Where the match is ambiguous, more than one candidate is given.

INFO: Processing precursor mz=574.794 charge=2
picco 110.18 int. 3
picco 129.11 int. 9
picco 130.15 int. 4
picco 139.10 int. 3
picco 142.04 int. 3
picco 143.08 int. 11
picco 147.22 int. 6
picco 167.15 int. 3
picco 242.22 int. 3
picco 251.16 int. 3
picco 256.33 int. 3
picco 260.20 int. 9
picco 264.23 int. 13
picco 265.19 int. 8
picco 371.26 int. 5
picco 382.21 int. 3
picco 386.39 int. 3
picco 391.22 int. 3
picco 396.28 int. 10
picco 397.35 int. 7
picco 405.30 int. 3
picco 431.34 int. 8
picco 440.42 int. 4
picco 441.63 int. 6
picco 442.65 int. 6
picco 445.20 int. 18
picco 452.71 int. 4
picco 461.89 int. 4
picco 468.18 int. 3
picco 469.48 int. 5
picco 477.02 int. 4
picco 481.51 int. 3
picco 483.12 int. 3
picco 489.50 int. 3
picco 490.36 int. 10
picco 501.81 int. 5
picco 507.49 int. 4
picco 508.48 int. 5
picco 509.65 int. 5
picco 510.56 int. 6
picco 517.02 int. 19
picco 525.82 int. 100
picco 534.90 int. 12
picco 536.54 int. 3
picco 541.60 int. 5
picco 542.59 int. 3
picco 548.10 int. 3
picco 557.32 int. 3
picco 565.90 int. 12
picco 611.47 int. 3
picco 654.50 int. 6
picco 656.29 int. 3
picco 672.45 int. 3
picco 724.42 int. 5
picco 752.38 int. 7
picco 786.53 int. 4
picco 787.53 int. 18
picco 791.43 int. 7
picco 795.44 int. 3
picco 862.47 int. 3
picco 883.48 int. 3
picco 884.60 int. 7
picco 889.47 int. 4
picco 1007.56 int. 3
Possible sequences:
* VRDS(ph)TLHLK (confidence 0.95)
* VRDST(ph)LHLK (confidence 0.05)
Too few site-determining ions to place the modification firmly.
Chemical formula: C46H82N15O17P; Monoisotopic mass: 1147.5751 Da; Intensity explained: 49%; Bond coverage: 6 of 8; Species: Homo sapiens; Residues the ladder does not order: V1-R2, T5-L6
Ions assigned (best match): 110.18 (imm H); 129.11 (y1-H2O); 147.22 (y1); 242.22 (y2-H2O); 256.33 (b2); 260.20 (y2); 371.26 (b3); 396.28 (b7-H3PO4++); 397.35 (y3); 440.42 (b4-H3PO4); 445.20 (b7++); 525.82 (p-H3PO4++); 565.90 (p-H2O++); 611.47 (y5); 654.50 (b6-H3PO4); 724.42 (a6); 752.38 (b6); 791.43 (b7-H3PO4); 795.44 (y7-H3PO4); 889.47 (b7)

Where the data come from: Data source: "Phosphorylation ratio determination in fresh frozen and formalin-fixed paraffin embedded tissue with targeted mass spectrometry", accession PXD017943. Sample organism: Homo sapiens. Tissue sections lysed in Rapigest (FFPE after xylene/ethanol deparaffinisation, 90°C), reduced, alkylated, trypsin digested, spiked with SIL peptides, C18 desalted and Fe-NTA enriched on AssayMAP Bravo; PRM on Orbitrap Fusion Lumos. Mass spectrometer used: Orbitrap Fusion Lumos. Low-resolution MS/MS; allow 0.5 m/z on fragment masses.